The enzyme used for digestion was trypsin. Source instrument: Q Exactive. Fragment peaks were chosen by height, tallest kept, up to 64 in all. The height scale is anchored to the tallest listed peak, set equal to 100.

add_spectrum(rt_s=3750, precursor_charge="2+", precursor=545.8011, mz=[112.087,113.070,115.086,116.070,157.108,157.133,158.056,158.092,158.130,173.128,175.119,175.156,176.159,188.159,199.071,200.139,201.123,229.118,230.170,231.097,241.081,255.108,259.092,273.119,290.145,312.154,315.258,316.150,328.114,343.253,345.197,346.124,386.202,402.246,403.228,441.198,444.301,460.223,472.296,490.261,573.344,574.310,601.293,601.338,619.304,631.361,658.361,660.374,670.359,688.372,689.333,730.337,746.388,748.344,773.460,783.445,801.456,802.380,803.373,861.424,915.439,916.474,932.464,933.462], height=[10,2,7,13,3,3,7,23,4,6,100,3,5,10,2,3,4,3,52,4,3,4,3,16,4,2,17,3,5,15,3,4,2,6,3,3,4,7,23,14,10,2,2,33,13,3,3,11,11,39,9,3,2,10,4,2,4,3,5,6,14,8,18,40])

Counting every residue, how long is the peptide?
Number of residues: 7.

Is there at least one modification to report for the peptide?
Yes. Modification entry: a TMT 6/10/11-plex tag on the N-terminus.

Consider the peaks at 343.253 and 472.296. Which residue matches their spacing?
A difference of 129.043 is observed; it matches glutamate (E), residue mass 129.043.

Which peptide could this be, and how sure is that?
[+229.1629]-IEESIDR (confident)

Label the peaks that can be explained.
112.087	immonium R-17
157.108	y1-18
158.092	y1-17
173.128	internal-SI-28
175.119	y1
201.123	internal-SI
229.118	internal-ID
230.170	intact tag
231.097	internal-EE-28
241.081	internal-EE-18
259.092	internal-EE
273.119	y2-17
290.145	y2
315.258	a1
316.150	internal-SID
328.114	internal-EES-18
343.253	b1
346.124	internal-EES
386.202	y3-17
403.228	y3
444.301	a2
472.296	b2
490.261	y4
573.344	a3
601.293	y5-18
601.338	b3
619.304	y5
660.374	a4
670.359	b4-18
688.372	b4
730.337	y6-18
748.344	y6
773.460	a5
783.445	b5-18
801.456	b5
916.474	b6